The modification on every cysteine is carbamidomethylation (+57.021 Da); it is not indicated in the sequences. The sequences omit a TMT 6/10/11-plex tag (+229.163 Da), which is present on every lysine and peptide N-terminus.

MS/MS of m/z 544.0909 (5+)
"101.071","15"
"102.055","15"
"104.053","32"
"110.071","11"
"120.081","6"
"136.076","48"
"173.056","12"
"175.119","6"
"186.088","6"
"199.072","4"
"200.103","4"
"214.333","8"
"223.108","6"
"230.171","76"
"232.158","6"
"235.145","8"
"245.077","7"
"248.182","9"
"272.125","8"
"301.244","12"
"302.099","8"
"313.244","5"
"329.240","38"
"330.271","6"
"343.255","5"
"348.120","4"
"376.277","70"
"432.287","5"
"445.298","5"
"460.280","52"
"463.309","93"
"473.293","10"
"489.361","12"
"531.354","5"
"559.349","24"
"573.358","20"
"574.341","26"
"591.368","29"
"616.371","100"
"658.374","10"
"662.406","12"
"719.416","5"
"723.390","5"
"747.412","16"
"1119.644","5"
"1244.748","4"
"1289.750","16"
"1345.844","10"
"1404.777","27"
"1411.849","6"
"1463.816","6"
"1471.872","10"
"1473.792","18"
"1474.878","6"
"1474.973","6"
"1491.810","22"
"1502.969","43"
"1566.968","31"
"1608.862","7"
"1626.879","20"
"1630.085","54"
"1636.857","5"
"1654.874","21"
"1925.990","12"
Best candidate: VMVGMGQKDSYVGDEAQSK
Probability correct: 99%
Calculated mass: 2715.4180 Da
Share of listed intensity explained: 77%
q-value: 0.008
Observed mass: 2715.418 Da
Cleavage: one end was not made by the enzyme
Order not shown by the fragments: G6-K8, V12-D14
Interpreted peaks:
- 101.071: imm(Q)
- 102.055: imm(E)
- 104.053: imm(M)
- 136.076: imm(Y)
- 173.056: GD internal
- 186.088: GQ internal
- 200.103: AQ internal
- 230.171: whole tag
- 232.158: y2^2+
- 245.077: DE internal
- 272.125: VGD internal
- 301.244: a1
- 302.099: GDE internal
- 329.240: b1
- 376.277: y1
- 432.287: a2
- 445.298: y2-H2O
- 460.280: b2
- 463.309: y2
- 473.293: KD internal
- 531.354: a3
- 559.349: b3
- 573.358: y3-H2O
- 574.341: y3-NH3
- 591.368: y3
- 616.371: b4
- 658.374: GQKD internal
- 662.406: y4
- 719.416: a5
- 723.390: KDSY internal
- 747.412: b5
- 1289.750: b8
- 1404.777: b9
- 1463.816: a10
- 1473.792: b10-H2O
- 1491.810: b10
- 1626.879: a11
- 1636.857: b11-H2O
- 1654.874: b11
- 1925.990: b14

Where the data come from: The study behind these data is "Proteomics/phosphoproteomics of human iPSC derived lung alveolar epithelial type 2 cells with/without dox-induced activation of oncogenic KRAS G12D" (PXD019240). Sample origin: Homo sapiens. Sample conditions: strain: iPSC line with NKX2-1 GFP and SFTPC tdTomato reporters; material: iPSC-derived alveolar epithelial type 2 cells; genotype: doxycycline-inducible KRAS G12D in AAVS1; extract: whole proteome; tmt mix: doxycycline vs vehicle. Protein digestion was performed with trypsin. The instrument in this experiment was Q Exactive HF-X. These are deconvoluted peaks, so an ion of higher charge, the precursor included, can appear at its 1+ m/z.